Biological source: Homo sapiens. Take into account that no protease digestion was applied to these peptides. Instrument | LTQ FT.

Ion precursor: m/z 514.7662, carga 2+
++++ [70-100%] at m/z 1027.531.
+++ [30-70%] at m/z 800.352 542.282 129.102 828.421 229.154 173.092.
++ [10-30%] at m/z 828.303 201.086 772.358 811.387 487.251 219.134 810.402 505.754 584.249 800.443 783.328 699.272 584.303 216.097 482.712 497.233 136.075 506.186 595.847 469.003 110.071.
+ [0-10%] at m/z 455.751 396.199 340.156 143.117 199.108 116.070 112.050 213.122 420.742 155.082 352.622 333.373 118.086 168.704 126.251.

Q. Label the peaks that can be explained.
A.
y1: 118.086
y2: 219.134
y5: 542.282
b4: 487.251
b5: 584.303
b7: 810.402

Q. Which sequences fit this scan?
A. KETQPPETV
Match confidence: secure

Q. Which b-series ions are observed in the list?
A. b4, b5 and b7.

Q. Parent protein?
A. Golgi phosphoprotein 3 (GOLPH3, Q9H4A6), residues 141 to 149.

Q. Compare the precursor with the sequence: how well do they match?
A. Calc. m/z 514.7666, error -0.7 ppm.

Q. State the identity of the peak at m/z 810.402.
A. m/z 810.402 = b7; the first 7 residues (KETQPPE), charge 1+.